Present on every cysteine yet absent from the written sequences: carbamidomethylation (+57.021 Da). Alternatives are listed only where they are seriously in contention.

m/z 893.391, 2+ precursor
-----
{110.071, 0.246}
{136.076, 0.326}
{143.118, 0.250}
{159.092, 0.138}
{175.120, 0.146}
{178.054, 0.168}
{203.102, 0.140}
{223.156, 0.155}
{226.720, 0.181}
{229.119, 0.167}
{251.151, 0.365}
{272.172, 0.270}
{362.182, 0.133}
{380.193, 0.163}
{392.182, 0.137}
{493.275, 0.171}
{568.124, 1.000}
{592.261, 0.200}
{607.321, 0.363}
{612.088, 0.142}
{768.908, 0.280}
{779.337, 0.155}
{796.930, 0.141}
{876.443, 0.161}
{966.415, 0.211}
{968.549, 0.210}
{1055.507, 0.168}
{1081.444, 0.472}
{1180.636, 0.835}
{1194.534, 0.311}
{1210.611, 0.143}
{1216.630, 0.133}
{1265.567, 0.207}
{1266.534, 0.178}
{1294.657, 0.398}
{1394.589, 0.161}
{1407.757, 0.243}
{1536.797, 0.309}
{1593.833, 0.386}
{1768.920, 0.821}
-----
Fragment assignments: y1+ +R = 175.120 | y8+ = 966.415 | y9+ +D = 1081.444 | y10+ +I = 1194.534 | y11+ +A = 1265.567 | y12+ +E = 1394.589 | y13++ +Y = 779.337 | b2+ +DL = 229.119 | b3+ +Y = 392.182 | b5+ +EA = 592.261 | imm. H = 110.071 | imm. Y = 136.076
Suggested sequence: DLYEAIDSEGHSYMR
Probability: 99%
Modified residues: none | Molecular formula: C76H112N20O28S | Calculated monoisotopic mass: 1784.7676 Da | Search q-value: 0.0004 | Source protein: Small integral membrane protein 8 (SMIM8, Q96KF7) | Residues: 76-90 | Residues whose order the peaks leave open: D1-L2, S8-M14

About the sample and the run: Organism of origin: Homo sapiens. Recorded for this sample: material: cell lysate immunoprecipitate; genotype: USP20-Flag overexpression; treatment: anti-Flag (USP20-Flag) pull-down. The proteins had been digested by trypsin. Acquisition instrument: Orbitrap Exploris 480. Charge deconvolution was applied to those fragments whose charge was readable.